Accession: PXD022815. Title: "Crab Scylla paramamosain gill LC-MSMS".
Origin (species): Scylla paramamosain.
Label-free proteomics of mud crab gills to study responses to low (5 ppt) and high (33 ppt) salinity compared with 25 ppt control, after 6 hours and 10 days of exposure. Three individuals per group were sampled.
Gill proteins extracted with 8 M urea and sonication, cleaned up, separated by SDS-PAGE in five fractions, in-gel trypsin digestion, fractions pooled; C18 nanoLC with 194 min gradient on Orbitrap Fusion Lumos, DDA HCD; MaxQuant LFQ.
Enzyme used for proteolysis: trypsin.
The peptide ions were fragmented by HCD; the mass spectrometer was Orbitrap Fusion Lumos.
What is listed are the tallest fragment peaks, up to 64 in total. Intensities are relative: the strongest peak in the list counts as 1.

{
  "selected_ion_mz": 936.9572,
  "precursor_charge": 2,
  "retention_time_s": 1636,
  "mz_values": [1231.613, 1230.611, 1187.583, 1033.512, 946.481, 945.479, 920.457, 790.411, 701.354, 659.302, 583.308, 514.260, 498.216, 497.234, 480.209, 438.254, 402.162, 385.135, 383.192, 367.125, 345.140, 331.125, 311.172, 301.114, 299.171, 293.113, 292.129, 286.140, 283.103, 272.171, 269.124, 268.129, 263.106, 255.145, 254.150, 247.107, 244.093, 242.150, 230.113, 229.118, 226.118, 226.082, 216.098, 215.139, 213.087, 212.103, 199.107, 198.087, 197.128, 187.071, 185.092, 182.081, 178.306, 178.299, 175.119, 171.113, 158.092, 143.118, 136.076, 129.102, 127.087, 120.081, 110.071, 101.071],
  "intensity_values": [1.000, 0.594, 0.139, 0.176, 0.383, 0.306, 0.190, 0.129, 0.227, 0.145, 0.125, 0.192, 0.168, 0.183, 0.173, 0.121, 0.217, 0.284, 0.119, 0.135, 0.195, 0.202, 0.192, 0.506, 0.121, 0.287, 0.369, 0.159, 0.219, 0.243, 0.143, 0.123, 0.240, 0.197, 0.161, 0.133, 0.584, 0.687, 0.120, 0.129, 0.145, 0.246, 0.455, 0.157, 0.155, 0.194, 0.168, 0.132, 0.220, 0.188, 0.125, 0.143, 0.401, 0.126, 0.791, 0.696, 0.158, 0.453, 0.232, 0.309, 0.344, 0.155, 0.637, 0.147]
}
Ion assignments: 175.12 is y1; 171.11 is b2; 242.15 is b3; 1230.61 is y12; 143.12 is a2; 945.48 is y9; 272.17 is y2; 701.35 is y7; 402.16 is internal ASQD; 331.13 is internal SQD; 255.15 is y2-NH3; 212.10 is internal AAS-H2O; 286.14 is internal PTS; 158.09 is y1-NH3; 120.08 is F immonium; 101.07 is Q immonium; 268.13 is internal PTS-H2O; 230.11 is internal AAS; 383.19 is internal PTSP
Proposed peptide: AVAASQDPTSPFGPSTSPR, 90%
Precursor error: -0.8 ppm; Share of listed intensity explained: 34%; Backbone bonds with an ion: 7 of 18; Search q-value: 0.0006; Taxon: Scylla paramamosain